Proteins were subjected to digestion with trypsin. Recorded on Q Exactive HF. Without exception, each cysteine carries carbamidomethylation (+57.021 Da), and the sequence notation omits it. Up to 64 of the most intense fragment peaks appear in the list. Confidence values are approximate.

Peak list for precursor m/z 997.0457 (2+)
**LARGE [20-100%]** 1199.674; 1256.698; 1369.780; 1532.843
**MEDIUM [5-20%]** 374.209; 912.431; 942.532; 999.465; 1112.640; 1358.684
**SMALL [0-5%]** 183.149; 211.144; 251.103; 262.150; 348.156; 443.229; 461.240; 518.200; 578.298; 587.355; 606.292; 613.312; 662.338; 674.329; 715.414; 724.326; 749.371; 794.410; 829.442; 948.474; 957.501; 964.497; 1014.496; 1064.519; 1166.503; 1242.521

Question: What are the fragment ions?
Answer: 587.355 (y_5), 715.414 (y_6 +Q), 942.532 (y_8 +LN), 1112.640 (y_10 +GL), 1199.674 (y_11 +S), 1256.698 (y_12 +G), 1369.780 (y_13 +I), 1532.843 (y_14 +Y), 251.103 (b_2 +SY), 348.156 (b_3 +P), 461.240 (b_4 +I), 794.410 (b_7 +YIG), 443.229 (b_4-H2O), 606.292 (b_5-H2O), 183.149 (internal-PI-CO), 211.144 (internal-PI), 374.209 (internal-YPI)

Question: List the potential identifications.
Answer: SYPIYIGSGLLNQGELIR
Reliability: very high
Other candidates: -